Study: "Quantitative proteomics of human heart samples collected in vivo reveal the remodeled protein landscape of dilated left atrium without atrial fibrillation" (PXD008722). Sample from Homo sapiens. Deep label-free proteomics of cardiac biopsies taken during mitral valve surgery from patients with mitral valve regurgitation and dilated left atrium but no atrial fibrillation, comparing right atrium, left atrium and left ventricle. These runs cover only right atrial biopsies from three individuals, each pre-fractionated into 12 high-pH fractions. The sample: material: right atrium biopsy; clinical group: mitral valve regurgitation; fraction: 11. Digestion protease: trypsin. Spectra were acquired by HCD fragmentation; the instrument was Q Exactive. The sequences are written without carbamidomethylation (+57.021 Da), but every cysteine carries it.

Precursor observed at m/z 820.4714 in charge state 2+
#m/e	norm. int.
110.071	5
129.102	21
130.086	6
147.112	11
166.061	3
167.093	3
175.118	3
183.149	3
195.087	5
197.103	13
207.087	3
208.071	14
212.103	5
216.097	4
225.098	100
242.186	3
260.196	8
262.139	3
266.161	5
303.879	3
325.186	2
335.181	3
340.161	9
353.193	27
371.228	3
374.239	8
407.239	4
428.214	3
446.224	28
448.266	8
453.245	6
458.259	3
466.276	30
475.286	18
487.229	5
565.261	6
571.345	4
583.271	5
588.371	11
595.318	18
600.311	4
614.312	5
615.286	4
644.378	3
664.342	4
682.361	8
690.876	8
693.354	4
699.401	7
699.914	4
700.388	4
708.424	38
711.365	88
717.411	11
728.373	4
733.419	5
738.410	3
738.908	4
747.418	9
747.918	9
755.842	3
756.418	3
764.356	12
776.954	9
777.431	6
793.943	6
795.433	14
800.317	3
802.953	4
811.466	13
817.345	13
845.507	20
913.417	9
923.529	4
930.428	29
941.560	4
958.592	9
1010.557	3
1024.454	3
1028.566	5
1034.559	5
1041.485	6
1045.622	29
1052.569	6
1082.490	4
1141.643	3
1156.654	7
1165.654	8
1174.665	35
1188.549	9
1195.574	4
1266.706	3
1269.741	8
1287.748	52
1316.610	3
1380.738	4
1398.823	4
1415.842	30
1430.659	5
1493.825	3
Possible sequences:
1. SHKLESIKEITNLK [0.99]
Chemical formula: C72H126N20O23
Precursor mass error: -1.4 ppm
Explained intensity: 66%
Backbone bonds with an ion: 13 of 13
Residues whose order the peaks leave open: none
Fragment ions:
| m/z | ion |
|---|---|
| 110.07 | imm. H |
| 129.10 | y1-H2O |
| 130.09 | y1-NH3 |
| 147.11 | y1 |
| 197.10 | a2 |
| 207.09 | b2-H2O |
| 216.10 | int TN |
| 225.10 | b2 |
| 242.19 | y2-H2O |
| 260.20 | y2 |
| 266.16 | int HK |
| 335.18 | b3-H2O |
| 353.19 | b3 |
| 371.23 | int KLE |
| 374.24 | y3 |
| 448.27 | b4-H2O |
| 458.26 | y4-NH3 |
| 466.28 | b4 |
| 475.29 | y4 |
| 571.35 | y5-NH3 |
| 588.37 | y5 |
| 595.32 | b5 |
| 644.38 | y11(2+) |
| 664.34 | b6-H2O |
| 690.88 | b12(2+) |
| 699.40 | y6-H2O |
| 699.91 | y12-NH3(2+) |
| 700.39 | y6-NH3 |
| 708.42 | y12(2+) |
| 717.41 | y6 |
| 738.41 | b13-H2O(2+) |
| 738.91 | b13-NH3(2+) |
| 747.42 | b13(2+) |
| 747.92 | b13(2+) iso1 |
| 776.95 | y13(2+) |
| 777.43 | b7-H2O |
| 795.43 | b7 |
| 811.47 | precursor-H2O(2+) |
| 845.51 | y7 |
| 923.53 | b8 |
| 941.56 | y8-NH3 |
| 958.59 | y8 |
| 1034.56 | b9-H2O |
| 1045.62 | y9 |
| 1052.57 | b9 |
| 1156.65 | y10-H2O |
| 1165.65 | b10 |
| 1174.67 | y10 |
| 1266.71 | b11 |
| 1269.74 | y11-H2O |
| 1287.75 | y11 |
| 1380.74 | b12 |
| 1398.82 | y12-NH3 |
| 1415.84 | y12 |
| 1493.83 | b13 |